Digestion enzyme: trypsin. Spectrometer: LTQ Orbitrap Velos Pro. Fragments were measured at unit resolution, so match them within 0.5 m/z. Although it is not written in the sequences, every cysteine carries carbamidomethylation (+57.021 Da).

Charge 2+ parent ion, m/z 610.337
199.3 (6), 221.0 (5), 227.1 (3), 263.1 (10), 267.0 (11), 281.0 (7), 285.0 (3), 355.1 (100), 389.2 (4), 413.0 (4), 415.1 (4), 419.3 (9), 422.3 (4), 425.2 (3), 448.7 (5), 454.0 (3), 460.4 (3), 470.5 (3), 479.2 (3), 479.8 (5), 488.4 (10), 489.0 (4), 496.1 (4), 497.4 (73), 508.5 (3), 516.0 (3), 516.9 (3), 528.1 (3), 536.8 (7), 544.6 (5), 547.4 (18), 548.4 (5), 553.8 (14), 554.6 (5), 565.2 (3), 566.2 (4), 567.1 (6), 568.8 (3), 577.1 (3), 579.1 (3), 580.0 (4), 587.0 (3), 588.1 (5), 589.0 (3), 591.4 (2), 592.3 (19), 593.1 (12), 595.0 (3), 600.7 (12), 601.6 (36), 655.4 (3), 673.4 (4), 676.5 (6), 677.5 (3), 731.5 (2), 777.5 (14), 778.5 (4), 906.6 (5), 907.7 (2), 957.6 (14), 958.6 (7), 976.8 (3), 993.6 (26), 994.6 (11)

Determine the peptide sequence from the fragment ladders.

The precursor sits at m/z 610.337 with charge 2+, so the neutral mass is 1218.659 Da.

The y ions, taken from the C-terminus, build up from water plus a proton (19.018):
y2 263.1: +244.1 = maybe D + E, or F + P, or L/I + M, or M(+15.99) + P; order not shown
y3 419.3: +156.2 = R
y4 547.4: +128.1 = K/Q
y5 676.5: +129.1 = E
y6 777.5: +101.0 = T
y7 906.6: +129.1 = E
y8 993.6: +87.0 = S
Delta mass, final y ion to intact peptide (MH+): 226.1 = maybe E + P, or L/I + L/I; order not shown

Starting from a proton (1.007), the b series reads from the N-terminus:
b(n) 673.4: +672.4 = a stretch of undetermined residues
b(n) 957.6: +284.2 = maybe F + H, or H + M(+15.99), or K/Q + R; order not shown
Delta (MH+ - H2O - last b): 244.1 = maybe D + E, or F + P, or L/I + M, or M(+15.99) + P; order not shown

Partial sequence: <gap 226.1>SETE(K/Q)R<gap 244.1>.

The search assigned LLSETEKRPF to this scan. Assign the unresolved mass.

226.1 Da is LL, whose residues add up to 226.168.
244.1 Da is PF, whose residues add up to 244.121.
The whole peptide comes to 1218.661 Da, against 1218.659 measured.

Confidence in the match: very strong, 99%
Peaks accounted for: {"y8^2": 497.4, "parent-18^2": 601.6, "y8": 993.6, "y4": 547.4, "y9^2": 553.8, "b8": 957.6, "y6": 777.5, "y8+i": 994.6, "y8-18^2": 488.4, "y2": 263.1, "y3": 419.3, "b8+i": 958.6, "a2": 199.3, "y5": 676.5, "y4+i": 548.4, "y7": 906.6, "y6+i": 778.5, "b6": 673.4, "b6-18": 655.4, "y7+i": 907.7}